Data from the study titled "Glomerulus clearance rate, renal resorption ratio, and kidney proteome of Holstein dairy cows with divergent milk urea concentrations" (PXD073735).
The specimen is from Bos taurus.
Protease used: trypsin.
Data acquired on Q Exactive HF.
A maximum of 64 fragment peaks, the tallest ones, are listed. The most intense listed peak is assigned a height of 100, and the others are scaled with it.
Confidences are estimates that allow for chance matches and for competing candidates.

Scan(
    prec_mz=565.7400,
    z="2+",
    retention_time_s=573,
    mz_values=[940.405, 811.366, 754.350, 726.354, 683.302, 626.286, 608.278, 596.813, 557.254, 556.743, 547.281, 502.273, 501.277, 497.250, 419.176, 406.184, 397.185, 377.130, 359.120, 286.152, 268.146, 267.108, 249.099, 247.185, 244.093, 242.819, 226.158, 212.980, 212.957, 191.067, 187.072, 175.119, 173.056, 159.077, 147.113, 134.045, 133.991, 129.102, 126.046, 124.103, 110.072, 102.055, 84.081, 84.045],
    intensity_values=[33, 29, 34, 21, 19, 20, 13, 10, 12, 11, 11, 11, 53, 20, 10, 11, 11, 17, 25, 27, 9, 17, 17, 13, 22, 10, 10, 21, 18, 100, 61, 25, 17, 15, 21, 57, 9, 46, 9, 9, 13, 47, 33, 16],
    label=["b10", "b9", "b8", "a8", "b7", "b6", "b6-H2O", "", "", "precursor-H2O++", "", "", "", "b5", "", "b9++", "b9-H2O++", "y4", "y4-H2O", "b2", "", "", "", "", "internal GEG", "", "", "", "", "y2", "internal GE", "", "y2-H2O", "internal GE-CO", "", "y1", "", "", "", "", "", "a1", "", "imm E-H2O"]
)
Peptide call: ERGPGEGAGEGD, probability 0.99
Mods: none
Monoisotopic mass: 1129.4636 Da
Error: +1.6 ppm
Intensity explained: 62%
Protein: Solute carrier family 26 member 1 (SLC26A1, A0A3Q1M3P2)
Position in protein: 719-730
Neutral mass: 1129.465 Da
Termini: one end was not made by the enzyme